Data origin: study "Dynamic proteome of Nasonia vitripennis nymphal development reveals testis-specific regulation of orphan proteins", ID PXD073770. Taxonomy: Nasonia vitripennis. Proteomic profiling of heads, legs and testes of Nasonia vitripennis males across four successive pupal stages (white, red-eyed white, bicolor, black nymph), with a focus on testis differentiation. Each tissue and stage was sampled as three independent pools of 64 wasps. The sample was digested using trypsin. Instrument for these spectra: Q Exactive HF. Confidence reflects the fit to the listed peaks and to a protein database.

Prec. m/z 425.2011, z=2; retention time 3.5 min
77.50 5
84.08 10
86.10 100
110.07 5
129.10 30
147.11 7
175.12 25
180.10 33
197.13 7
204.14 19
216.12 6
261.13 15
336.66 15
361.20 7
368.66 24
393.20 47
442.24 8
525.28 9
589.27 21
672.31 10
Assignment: IM[Oxidation]M[Oxidation]THGK - almost certain, 99%
Modified residues: oxidation on M2 and oxidation on M3; Molecular formula: C34H60N10O11S2; Theoretical neutral mass: 848.3884 Da; Precursor error: -0.9 ppm; Share of listed intensity explained: 81%; Bond coverage: 5 of 6; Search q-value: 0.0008; Measured neutral mass: 848.388 Da; Order taken from the database: T4-H5
Annotated peaks:
84.08	immonium K-NH3
86.10	immonium L/I
110.07	immonium H
129.10	y1-H2O
147.11	y1
197.13	b2-CH4SO
204.14	y2
261.13	b2
336.66	y6-CH4SO++
368.66	y6++
393.20	precursor-CH4SO++
442.24	y4
525.28	y5-CH4SO
589.27	y5
672.31	y6-CH4SO